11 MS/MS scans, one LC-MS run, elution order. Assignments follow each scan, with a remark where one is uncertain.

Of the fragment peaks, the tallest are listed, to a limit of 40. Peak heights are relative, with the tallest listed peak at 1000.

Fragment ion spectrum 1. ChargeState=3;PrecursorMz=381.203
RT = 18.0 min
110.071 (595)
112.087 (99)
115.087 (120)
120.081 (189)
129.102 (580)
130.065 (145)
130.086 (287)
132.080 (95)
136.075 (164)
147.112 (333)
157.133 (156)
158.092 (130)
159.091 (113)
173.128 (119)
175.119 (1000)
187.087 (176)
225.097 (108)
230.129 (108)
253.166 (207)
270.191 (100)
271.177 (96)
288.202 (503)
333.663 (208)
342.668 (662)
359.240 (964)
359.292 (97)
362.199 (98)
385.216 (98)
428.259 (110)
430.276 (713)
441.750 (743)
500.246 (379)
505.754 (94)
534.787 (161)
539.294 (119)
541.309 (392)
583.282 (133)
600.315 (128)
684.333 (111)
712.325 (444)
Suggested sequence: LRDDTE(-h2o)AAIR, 60%; alternatively LRDDT(-h2o)EAAIR, 25%
Same sequence; the site is what is uncertain.
Precursor neutral mass: 1140.587 Da
Peak identities for the leading candidate:
immonium R-NH3: 112.09
y1-NH3: 158.09
y1: 175.12
b2-NH3: 253.17
b2: 270.19
y2-NH3: 271.18
y2: 288.20
y3: 359.24
b3: 385.22
y4: 430.28
b4: 500.25
y9-H2O++: 505.75
y5: 541.31
b5-H2O: 583.28
a6: 684.33
b6: 712.33

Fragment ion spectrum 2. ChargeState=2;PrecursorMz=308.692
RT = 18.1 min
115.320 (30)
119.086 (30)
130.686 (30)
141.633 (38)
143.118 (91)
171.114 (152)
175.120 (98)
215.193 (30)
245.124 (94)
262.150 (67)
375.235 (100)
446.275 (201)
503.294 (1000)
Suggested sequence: no peptide assigned
Precursor neutral mass: 615.369 Da

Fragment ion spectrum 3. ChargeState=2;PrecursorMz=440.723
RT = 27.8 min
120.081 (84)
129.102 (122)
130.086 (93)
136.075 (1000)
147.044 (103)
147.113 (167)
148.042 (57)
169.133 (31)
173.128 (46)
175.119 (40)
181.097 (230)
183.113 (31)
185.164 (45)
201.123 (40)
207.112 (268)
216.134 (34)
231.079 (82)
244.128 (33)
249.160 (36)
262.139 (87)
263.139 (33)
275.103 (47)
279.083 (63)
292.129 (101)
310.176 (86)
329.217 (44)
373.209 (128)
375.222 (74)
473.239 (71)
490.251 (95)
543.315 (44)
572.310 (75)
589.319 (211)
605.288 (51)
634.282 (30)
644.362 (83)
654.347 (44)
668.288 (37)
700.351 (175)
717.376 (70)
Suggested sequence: YAVGDVEK, 80%; alternatively YAGVDVEK, 10%
Two adjacent residues could be the other way round.
Precursor neutral mass: 879.431 Da
Peak identities for the leading candidate:
y1-H2O: 129.10
y1-NH3: 130.09
immonium Y: 136.08
y1: 147.11
a2: 207.11
y3: 375.22
y4: 490.25
b6: 605.29
y7-NH3: 700.35
y7: 717.38

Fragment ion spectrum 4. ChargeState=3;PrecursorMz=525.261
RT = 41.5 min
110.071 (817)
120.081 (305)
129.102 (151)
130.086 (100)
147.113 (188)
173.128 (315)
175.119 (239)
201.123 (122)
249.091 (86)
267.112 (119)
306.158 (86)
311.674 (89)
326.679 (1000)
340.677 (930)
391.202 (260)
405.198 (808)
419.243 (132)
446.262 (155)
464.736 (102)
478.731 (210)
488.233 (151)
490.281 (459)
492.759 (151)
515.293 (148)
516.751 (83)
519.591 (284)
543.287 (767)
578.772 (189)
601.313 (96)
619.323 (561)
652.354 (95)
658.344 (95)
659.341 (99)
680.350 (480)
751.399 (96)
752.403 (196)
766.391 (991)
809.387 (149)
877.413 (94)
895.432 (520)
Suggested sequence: WQQTPAPTDTEAVK isolated at M+2, 50%; alternatively KEIMYYQQALMR, 25%; alternatively other, 25%
The fragments do not clearly separate these candidates.
Precursor neutral mass: 1572.761 Da (M+2 peak)
Peak identities for the leading candidate:
y1-H2O: 129.10
y1-NH3: 130.09
y1: 147.11
y4: 446.26
b7: 809.39

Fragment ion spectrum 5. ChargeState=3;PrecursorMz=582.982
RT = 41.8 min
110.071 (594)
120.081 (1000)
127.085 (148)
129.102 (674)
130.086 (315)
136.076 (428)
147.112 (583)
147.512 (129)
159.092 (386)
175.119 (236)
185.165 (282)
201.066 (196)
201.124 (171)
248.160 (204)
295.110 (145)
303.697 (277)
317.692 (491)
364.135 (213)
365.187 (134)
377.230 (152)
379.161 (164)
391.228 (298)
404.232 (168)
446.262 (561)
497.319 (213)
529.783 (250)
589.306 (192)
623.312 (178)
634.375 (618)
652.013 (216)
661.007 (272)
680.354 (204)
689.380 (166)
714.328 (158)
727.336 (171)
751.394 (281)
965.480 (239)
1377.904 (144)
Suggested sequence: VRIQHFYNVGQWAK isolated at M+1, 99%
PTMs: none | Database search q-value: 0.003 | Precursor neutral mass: 1745.924 Da (M+1 peak) | Order not shown by the fragments: V1-Q4, Y7-N8, G10-Q11, W12-A13
Peak identities:
immonium H: 110.07
b2-NH3++: 120.08
y1-H2O: 129.10
y1-NH3: 130.09
immonium Y: 136.08
y1: 147.11
immonium W: 159.09
y2-NH3: 201.12
b5++: 317.69
b6++: 391.23
y3: 404.23
b4: 497.32
b8++: 529.78
y5: 589.31
b5: 634.38
y8: 965.48

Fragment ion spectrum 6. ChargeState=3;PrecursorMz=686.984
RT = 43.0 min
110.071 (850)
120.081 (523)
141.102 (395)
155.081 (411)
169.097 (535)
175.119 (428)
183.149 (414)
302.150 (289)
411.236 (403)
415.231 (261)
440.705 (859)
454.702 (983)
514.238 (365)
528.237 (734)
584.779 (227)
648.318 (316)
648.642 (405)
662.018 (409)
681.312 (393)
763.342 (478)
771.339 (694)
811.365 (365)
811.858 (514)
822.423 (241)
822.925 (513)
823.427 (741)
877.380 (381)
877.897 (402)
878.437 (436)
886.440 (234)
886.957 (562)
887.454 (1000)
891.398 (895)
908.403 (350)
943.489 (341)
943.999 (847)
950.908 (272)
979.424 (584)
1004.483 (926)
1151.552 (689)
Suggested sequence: DNREQQHFLQDCQELR, 90%
PTMs: none | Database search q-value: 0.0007 | Protein match: Spectrin beta chain (Sptbn2, Q68FG2) | Precursor neutral mass: 2057.930 Da | Order not shown by the fragments: N2-Q6, C12-L15
Peak identities:
immonium H: 110.07
immonium F: 120.08
y1: 175.12
b7++: 454.70
b8++: 528.24
b9++: 584.78
y5: 648.32
y15+++: 648.64
prec-NH3+++: 681.31
y6: 763.34
b6: 771.34
b14-H2O++: 877.38
y7: 891.40
b7: 908.40
y8: 1004.48
y9: 1151.55

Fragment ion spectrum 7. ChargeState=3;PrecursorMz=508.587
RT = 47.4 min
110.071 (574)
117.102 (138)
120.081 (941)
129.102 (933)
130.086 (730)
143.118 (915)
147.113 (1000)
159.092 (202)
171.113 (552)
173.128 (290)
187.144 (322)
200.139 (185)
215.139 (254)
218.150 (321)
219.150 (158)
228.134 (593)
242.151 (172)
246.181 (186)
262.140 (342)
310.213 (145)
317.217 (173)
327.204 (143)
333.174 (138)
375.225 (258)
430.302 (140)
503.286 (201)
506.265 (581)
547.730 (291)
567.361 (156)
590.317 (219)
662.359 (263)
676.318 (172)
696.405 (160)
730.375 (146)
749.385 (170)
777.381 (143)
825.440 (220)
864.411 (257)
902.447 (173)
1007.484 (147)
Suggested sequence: SLT(-h2o)NDWEEHLAVK, 45%; alternatively S(-h2o)LTNDWEEHLAVK, 25%; alternatively SLTND(-h2o)WEEHLAVK, 20%
Same sequence; the site is what is uncertain.
Protein match: Heat shock protein HSP 90-alpha (Hsp90aa1, P07901) | Precursor neutral mass: 1522.739 Da
Peak identities for the leading candidate:
immonium H: 110.07
y1-H2O: 129.10
y1-NH3: 130.09
y1: 147.11
immonium W: 159.09
a2: 173.13
y2: 246.18
y3: 317.22
y4: 430.30
y8++: 506.27
b9++: 547.73
y5: 567.36
y6: 696.41
y7: 825.44

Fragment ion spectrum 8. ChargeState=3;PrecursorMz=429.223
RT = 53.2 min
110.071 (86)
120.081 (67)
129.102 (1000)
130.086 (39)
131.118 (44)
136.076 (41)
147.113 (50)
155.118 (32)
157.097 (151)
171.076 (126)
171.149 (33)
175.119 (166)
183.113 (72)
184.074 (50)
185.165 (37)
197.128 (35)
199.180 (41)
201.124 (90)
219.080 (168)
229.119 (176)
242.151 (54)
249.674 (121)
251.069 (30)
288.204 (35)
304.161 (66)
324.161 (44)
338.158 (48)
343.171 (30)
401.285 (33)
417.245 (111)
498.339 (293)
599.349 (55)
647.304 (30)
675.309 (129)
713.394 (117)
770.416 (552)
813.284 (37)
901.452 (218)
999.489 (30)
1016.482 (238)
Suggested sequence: GVIDMGNS(-h2o)LIER, 85%; alternatively other, 15%
PTMs: dehydration on S8 | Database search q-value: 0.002 | Precursor neutral mass: 1284.647 Da | Order not shown by the fragments: G1-V2, S8-L9
Peak identities:
a2: 129.10
int. S(-h2o)L-CO: 155.12
b2: 157.10
y1: 175.12
int. S(-h2o)L: 183.11
int. ID-CO: 201.12
int. ID: 229.12
y2: 304.16
y3: 417.25
y5: 599.35
y6: 713.39
y7: 770.42
y8: 901.45
y9: 1016.48

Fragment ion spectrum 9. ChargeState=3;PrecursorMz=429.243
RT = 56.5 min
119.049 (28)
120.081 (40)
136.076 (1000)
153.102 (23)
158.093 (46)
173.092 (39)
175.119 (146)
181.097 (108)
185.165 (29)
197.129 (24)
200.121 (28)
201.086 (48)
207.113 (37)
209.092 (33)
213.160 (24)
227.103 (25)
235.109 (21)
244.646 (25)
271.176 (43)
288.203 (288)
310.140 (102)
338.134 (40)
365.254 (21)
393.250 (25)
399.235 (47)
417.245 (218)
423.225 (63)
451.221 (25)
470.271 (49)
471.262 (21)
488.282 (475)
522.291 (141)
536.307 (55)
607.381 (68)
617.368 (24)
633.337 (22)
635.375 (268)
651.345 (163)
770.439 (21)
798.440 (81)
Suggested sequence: VLT(-h2o)PELYAELR, 80%; alternatively VLTPE(-h2o)LYAELR, 10%
Same sequence; the site is what is uncertain.
Precursor neutral mass: 1284.707 Da
Peak identities for the leading candidate:
immonium Y: 136.08
int. T(-h2o)P-CO: 153.10
y1-NH3: 158.09
int. AE-CO: 173.09
y1: 175.12
int. T(-h2o)P: 181.10
a2: 185.17
int. LT(-h2o): 197.13
y3-H2O++: 200.12
int. AE: 201.09
int. YA-CO: 207.11
int. PE-H2O: 209.09
b2: 213.16
int. PE: 227.10
int. YA: 235.11
y4++: 244.65
y2-NH3: 271.18
y2: 288.20
int. T(-h2o)PE: 310.14
a4: 365.25
b4: 393.25
y3-H2O: 399.24
y3: 417.25
int. LT(-h2o)PE: 423.23
y4-H2O: 470.27
y4: 488.28
b5: 522.29
a6: 607.38
b6-H2O: 617.37
y5-H2O: 633.34
b6: 635.38
y5: 651.35
a7: 770.44
b7: 798.44

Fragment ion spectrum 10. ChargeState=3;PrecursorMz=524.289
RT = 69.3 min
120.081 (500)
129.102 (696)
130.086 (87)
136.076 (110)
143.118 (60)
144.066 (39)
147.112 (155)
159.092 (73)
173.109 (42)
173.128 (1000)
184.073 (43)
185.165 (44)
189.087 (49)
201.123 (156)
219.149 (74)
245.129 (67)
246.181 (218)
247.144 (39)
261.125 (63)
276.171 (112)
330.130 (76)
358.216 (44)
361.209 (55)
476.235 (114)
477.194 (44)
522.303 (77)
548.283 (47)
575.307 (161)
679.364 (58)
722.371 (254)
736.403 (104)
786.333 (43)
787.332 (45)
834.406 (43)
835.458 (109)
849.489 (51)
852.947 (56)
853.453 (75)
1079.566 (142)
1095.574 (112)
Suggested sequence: SIFKP(ox)FIFVDDVK, 70%; alternatively other, 30%
Precursor neutral mass: 1569.845 Da
Peak identities:
immonium F: 120.08
y1-H2O: 129.10
y1-NH3: 130.09
y1: 147.11
a2: 173.13
b2: 201.12
int. FV-CO: 219.15
y2: 246.18
int. FV: 247.14
int. P(ox)F: 261.13
int. FK: 276.17
int. VDD: 330.13
y3: 361.21
y4: 476.24
y9++: 548.28
y5: 575.31
y6: 722.37
b6: 736.40
y7: 835.46
b7: 849.49
y9: 1095.57

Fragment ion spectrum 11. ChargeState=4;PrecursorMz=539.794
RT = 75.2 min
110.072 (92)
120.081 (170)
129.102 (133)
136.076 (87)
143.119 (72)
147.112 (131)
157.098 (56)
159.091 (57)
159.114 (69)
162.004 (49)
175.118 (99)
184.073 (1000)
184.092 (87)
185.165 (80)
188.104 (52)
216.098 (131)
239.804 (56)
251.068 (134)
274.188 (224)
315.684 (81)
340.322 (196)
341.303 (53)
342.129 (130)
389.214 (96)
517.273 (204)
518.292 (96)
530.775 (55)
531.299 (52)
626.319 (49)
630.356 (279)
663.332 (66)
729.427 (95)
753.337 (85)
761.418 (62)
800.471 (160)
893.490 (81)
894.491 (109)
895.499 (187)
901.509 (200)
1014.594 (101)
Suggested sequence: NTTPDELLSAVLTAVLQDVR isolated at M+1, 99%
PTMs: none | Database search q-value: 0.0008 | Protein match: 3-ketoacyl-CoA thiolase A, peroxisomal (Acaa1a, Q921H8) | Precursor neutral mass: 2155.147 Da (M+1 peak) | Order not shown by the fragments: N1-T2, T3-V11
Peak identities:
y1: 175.12
a2: 188.10
b2: 216.10
y2: 274.19
y5++: 315.68
int. PDE: 342.13
y3: 389.21
y4: 517.27
y5: 630.36
y6: 729.43
b7-H2O: 753.34
y7: 800.47
y8: 901.51
y9: 1014.59

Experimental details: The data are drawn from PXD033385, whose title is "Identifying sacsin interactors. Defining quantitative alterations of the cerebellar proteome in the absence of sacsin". The study's record names Homo sapiens and Mus musculus. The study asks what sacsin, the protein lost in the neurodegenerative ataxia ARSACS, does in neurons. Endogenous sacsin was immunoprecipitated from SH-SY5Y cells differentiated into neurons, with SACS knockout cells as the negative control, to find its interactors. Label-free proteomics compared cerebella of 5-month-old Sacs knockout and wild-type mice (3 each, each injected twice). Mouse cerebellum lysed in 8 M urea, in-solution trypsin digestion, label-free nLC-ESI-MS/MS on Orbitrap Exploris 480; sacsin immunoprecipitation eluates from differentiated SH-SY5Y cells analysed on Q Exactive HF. Protease for the digest: trypsin. Precursor fragmentation: HCD.